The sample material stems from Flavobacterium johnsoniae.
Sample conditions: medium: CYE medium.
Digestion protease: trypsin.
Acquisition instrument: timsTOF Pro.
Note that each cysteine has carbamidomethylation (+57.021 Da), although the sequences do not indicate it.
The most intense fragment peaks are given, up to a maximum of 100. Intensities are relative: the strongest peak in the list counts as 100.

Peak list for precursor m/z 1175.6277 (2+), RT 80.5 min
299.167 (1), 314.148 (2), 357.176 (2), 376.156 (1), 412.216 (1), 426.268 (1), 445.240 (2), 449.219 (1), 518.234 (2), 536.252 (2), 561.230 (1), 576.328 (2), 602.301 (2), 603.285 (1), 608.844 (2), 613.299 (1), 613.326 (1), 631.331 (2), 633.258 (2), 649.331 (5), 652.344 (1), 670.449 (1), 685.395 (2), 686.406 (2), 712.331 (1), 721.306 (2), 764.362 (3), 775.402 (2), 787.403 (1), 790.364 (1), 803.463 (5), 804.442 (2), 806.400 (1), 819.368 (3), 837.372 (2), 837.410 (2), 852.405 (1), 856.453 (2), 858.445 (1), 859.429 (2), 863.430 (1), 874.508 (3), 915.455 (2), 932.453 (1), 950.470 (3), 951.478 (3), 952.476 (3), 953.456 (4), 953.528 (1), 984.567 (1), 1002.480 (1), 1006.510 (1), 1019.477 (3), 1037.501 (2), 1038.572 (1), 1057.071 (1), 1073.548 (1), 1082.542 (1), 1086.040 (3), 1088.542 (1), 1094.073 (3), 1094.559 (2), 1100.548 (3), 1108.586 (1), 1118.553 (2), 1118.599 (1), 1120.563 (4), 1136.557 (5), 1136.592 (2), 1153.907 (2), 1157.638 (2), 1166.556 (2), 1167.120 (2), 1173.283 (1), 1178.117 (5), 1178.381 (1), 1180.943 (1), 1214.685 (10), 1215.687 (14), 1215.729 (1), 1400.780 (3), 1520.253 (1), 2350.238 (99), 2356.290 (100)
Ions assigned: 2350.238 = prec | 1215.687 = y12+i | 1214.685 = y12 | 1136.557 = b11 | 649.331 = b6 | 803.463 = y7 | 1400.780 = y14 | 952.476 = b9+2i | 874.508 = y8 | 951.478 = b9+i | 950.470 = b9 | 764.362 = b7 | 1019.477 = b10-18 | 1167.120 = prec-17^2 | 1118.553 = b11-18 | 1037.501 = b10 | 445.240 = b4 | 314.148 = b3-18 | 631.331 = b6-18 | 932.453 = b9-18
Matches:
#1 ISMLGFDSVSVPATAAPMTITLK (prob. 90%)
PTMs: none
Formula: C105H176N24O32S2
Theoretical neutral mass: 2349.2324 Da
Error: +3.6 ppm
Matched intensity: 45%
Bonds covered: 8 of 22
Species: Flavobacterium johnsoniae